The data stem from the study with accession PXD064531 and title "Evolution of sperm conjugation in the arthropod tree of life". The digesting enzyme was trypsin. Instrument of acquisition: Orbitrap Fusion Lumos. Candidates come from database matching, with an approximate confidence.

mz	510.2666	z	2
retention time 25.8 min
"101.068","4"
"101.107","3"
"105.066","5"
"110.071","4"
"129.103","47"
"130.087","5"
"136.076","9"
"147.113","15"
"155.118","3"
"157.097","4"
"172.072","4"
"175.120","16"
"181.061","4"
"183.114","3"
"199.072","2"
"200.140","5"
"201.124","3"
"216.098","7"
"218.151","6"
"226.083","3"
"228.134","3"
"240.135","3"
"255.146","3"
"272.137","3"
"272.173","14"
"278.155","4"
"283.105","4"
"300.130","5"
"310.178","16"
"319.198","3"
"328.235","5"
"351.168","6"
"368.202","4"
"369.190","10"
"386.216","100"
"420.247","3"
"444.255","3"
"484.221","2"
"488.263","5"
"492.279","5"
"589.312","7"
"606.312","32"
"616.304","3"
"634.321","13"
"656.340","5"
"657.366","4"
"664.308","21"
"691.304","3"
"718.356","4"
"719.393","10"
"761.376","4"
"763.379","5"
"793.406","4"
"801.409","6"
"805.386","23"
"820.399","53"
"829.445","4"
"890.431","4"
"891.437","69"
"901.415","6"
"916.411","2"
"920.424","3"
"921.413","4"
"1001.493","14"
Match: KAGVYDPNR (prob. 99%)
Modifications: none
Molecular formula: C44H70N14O14
Precursor mass error: -0.9 ppm
Explained intensity: 56%
Bonds covered: 6 of 8
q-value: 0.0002
Protein: Malate dehydrogenase (g.17591, A0A1B6F1E5)
Residues: 161-169
Measured neutral mass: 1018.519 Da
Residues whose order the peaks leave open: Y5-D6, P7-N8
Interpreted peaks:
y1: 175.120
y3: 386.216
y5: 664.308
y6: 763.379
y7: 820.399
y8: 891.437
b2: 200.140
b6: 634.321
y2-NH3: 272.137
y3-NH3: 369.190
y4-NH3: 484.221
b2-NH3: 183.114
b3-NH3: 240.135
a1: 101.107
internal GV-CO: 129.103
internal GV: 157.097
internal AGV: 228.134
immonium Y: 136.076
Likely interfering peptide: GNQIGETTAK [z=2] - y1 147.113, b2 172.072, y2 218.151, b3 300.130, y3 319.198, y4 420.247, y6 606.312, y7 719.393